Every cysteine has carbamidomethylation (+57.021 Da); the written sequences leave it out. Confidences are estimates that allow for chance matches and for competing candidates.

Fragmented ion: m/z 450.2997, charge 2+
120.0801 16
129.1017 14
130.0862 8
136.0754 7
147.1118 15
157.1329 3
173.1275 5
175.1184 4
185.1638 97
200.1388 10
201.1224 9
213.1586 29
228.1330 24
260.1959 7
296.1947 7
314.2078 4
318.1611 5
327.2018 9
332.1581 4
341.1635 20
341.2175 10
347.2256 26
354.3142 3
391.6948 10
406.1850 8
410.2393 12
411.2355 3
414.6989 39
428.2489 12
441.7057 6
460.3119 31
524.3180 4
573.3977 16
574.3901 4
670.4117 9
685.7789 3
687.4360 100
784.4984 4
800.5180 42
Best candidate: VLNILSLK (0.99)
Molecular formula: C42H78N10O11
Calculated monoisotopic mass: 898.5852 Da
Backbone bonds with an ion: 7 of 7
Protein match: Leucine-rich repeat-containing protein let-4 (sym-1, G5EFP4)
Position in protein: 133-140
Organism: Caenorhabditis elegans
Precursor neutral mass: 898.585 Da
Residues whose order the peaks leave open: none
Ions assigned:
y1-18: 129.10
y1-17: 130.09
y1: 147.11
int LS-28: 173.13
a2: 185.16
int LN-28: 200.14
int LS: 201.12
b2: 213.16
int LN: 228.13
y2: 260.20
int ILS-18: 296.19
int ILS: 314.21
b3: 327.20
int LNI: 341.22
y3: 347.23
int NILS: 428.25
y4: 460.31
y5: 573.40
y6-17: 670.41
y6: 687.44
y7: 800.52

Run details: Derived from Caenorhabditis elegans. Conditions of this sample: material: embryos; treatment: heat stress (26 °C); extract: GFP-Trap immunoprecipitation. Digestion was done with trypsin. Data were collected with HCD fragmentation on Orbitrap Exploris 480.